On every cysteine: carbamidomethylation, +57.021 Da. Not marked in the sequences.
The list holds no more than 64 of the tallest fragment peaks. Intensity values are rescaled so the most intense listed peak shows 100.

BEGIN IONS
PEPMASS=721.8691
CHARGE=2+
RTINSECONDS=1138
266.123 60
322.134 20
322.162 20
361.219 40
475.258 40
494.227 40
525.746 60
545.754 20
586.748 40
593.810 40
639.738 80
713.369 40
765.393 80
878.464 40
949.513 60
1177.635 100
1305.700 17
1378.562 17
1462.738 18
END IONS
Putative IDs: {"HQDIAIAESGVFR": "90%"}
Mods: none; Elemental formula: C63H99N19O20; Calculated monoisotopic mass: 1441.7314 Da; Cleavages seen: 5 of 12; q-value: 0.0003; Precursor neutral mass: 1441.724 Da
Fragment matches:
- 266.123: b2
- 475.258: y9++
- 494.227: b4
- 713.369: prec-NH3++
- 765.393: y7
- 878.464: y8
- 949.513: y9
- 1177.635: y11
- 1305.700: y12

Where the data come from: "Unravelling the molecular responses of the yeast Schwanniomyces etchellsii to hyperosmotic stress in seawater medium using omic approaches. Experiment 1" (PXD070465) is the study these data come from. Conditions of this sample: organism: Schwanniomyces etchellsii; strain: CECT 11406; material: yeast cells. The enzyme used for digestion was trypsin. Acquired on TripleTOF 6600+.